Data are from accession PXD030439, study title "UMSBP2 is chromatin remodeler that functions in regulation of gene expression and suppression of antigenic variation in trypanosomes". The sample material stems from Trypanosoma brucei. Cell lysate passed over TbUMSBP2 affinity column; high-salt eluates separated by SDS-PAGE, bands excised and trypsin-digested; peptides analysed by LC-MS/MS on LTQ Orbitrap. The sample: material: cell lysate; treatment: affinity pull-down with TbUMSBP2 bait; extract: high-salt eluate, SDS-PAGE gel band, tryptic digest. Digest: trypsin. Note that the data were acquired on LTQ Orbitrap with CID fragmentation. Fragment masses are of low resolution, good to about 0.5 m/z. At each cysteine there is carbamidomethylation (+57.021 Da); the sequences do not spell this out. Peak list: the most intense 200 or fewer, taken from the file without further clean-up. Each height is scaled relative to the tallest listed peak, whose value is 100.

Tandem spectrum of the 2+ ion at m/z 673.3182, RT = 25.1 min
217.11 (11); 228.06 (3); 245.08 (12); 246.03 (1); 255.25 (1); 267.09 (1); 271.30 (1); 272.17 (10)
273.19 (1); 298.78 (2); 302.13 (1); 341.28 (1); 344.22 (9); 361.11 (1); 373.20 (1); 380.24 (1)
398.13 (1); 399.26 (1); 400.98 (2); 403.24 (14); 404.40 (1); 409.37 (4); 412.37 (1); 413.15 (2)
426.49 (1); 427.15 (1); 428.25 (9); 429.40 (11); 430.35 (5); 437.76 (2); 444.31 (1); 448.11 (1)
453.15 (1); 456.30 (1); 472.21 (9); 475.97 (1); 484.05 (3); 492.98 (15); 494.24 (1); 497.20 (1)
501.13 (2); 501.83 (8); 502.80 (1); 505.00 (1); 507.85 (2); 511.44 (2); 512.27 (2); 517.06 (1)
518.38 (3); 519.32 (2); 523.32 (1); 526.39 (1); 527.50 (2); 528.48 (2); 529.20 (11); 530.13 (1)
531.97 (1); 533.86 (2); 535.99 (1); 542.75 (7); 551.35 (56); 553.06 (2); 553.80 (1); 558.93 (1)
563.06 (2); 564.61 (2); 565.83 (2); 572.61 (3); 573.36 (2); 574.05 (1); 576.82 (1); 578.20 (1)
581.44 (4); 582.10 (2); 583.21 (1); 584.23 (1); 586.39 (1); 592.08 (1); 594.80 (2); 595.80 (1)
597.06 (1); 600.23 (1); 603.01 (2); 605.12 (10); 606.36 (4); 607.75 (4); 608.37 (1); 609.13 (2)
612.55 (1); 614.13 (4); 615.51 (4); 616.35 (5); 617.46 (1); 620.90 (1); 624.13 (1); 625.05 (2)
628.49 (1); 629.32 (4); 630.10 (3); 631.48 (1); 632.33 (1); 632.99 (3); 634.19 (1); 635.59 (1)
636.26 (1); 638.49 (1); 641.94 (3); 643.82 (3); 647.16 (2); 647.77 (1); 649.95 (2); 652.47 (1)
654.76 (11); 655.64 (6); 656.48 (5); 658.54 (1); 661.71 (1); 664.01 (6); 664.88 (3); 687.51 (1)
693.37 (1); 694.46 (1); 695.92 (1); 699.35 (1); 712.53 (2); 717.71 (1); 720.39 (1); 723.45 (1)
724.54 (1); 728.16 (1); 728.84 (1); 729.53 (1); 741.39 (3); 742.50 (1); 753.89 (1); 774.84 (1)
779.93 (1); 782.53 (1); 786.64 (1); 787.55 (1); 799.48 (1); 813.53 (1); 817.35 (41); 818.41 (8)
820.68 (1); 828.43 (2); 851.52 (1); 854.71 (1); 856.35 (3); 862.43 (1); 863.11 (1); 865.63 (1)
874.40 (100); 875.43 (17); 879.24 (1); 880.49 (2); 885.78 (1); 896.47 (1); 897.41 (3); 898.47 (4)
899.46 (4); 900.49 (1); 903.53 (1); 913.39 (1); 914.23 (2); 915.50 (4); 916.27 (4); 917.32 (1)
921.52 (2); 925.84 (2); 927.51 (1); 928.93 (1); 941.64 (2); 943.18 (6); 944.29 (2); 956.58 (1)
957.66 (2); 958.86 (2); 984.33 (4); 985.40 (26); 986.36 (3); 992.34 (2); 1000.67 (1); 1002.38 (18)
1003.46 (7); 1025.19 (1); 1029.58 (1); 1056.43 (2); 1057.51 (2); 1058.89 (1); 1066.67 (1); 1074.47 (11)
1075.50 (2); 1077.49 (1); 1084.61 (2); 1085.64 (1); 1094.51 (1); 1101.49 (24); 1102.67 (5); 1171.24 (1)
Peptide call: MIVQGPDSDMPR (99%)
Mods: none; Chemical formula: C55H92N16O19S2; Monoisotopic mass: 1344.6166 Da; Explained intensity: 58%; Protein: Probable eukaryotic initiation factor 4A (Tb10.61.2130, Q388E8); Protein's organism: Trypanosoma brucei
Fragment matches:
272.17	y2
403.24	y3
518.38	y4
605.12	y5
817.35	y7
874.40	y8
1002.38	y9
501.83	y9 2+
1101.49	y10
551.35	y10 2+
607.75	y11 2+
245.08	b2
344.22	b3
472.21	b4
529.20	b5
741.39	b7
828.43	b8
1074.47	b10
856.35	y8-H2O
984.33	y9-H2O
985.40	y9-NH3
1056.43	b10-H2O
1057.51	b10-NH3
217.11	a2
404.40	y3 M+1
530.13	b5 M+1
742.50	b7 M+1
818.41	y7 M+1
875.43	y8 M+1
986.36	y9-NH3 M+1
1003.46	y9 M+1
1075.50	b10 M+1
1102.67	y10 M+1